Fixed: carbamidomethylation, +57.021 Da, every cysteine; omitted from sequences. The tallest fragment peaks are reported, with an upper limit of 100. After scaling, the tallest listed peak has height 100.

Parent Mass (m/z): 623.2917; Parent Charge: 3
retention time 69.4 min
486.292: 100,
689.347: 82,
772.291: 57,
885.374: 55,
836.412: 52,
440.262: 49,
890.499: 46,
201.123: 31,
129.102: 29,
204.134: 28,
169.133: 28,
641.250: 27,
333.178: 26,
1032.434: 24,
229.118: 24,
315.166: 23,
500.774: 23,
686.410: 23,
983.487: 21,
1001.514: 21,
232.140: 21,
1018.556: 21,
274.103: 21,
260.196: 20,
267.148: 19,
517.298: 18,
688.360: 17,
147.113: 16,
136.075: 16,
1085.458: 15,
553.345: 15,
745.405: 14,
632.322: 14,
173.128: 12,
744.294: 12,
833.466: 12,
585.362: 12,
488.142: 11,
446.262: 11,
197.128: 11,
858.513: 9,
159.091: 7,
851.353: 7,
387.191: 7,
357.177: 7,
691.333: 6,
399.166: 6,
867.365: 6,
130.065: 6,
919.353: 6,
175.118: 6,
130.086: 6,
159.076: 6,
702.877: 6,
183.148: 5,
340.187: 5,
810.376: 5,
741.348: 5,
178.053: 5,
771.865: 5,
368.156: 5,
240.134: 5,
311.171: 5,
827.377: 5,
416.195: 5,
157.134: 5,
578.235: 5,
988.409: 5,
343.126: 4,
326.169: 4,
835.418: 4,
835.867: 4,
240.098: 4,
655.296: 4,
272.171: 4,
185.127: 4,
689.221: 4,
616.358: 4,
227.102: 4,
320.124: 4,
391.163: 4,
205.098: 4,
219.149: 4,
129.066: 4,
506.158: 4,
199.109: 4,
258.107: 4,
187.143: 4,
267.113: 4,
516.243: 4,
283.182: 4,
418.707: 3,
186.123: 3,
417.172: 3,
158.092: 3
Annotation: [(129.102, "y1-H2O"), (130.086, "y1-NH3"), (147.113, "y1"), (186.123, "y2-H2O"), (204.134, "y2"), (274.103, "int(GSE)"), (315.166, "y3-H2O"), (320.124, "int(FGN[Deamidated])"), (333.178, "y3"), (357.177, "int(GN[Deamidated]AI)"), (368.156, "b3"), (391.163, "int(FGN[Deamidated]A)"), (418.707, "y8++"), (446.262, "y4"), (517.298, "y5"), (632.322, "y6"), (641.250, "b6"), (689.347, "y7"), (744.294, "a7"), (772.291, "b7"), (810.376, "y15-H2O++"), (836.412, "y8"), (867.365, "b8-H2O"), (885.374, "b8"), (983.487, "y9"), (1032.434, "b9")]
Match: TEHGSEMLFFGN[Deamidated]AIEGK 0.99
Elemental formula: C82H122N20O28S
Calculated monoisotopic mass: 1866.8458 Da
Share of listed intensity explained: 42%
Bonds covered: 12 of 16
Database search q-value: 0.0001
Species: Homo sapiens
Residues the ladder does not order: T1-H3, G4-E6

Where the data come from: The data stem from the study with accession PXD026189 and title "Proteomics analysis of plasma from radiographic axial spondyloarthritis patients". The sample was prepared from Homo sapiens. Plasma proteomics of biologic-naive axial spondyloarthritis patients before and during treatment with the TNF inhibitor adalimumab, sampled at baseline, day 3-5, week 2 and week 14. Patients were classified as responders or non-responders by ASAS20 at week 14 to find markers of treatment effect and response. Proteolysis was carried out with trypsin. Instrument | Q Exactive HF.